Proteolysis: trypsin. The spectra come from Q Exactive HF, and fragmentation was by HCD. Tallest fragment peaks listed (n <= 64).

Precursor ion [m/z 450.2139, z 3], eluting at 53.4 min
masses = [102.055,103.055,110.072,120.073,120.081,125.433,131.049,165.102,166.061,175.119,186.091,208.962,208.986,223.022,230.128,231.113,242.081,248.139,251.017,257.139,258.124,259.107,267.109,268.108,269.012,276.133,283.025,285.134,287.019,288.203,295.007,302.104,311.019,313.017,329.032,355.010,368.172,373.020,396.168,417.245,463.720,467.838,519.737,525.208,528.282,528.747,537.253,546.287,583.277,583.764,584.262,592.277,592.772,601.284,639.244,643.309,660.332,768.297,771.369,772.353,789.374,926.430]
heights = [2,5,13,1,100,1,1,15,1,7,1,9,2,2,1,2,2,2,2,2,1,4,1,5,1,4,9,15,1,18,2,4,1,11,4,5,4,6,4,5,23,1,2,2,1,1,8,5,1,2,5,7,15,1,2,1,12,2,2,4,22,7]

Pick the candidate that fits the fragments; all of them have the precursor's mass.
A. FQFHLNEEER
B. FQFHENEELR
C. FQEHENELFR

The answer is B. b and y ion matches: 7 for A, 11 for B and 4 for C.

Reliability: very high, 99%
Ions assigned:
102.06  imm(E)
110.07  imm(H)
120.08  imm(F)
175.12  y1
248.14  a2
257.14  int. FH-28
258.12  b2-18
259.11  b2-17
267.11  int. HE
276.13  b2
285.13  int. FH
288.20  y2
417.25  y3
463.72  y7^2
528.28  y4-18
528.75  y8-17^2
537.25  y8^2
546.29  y4
592.28  y9-18^2
592.77  y9-17^2
601.28  y9^2
643.31  y5-17
660.33  y5
771.37  y6-18
772.35  y6-17
789.37  y6
926.43  y7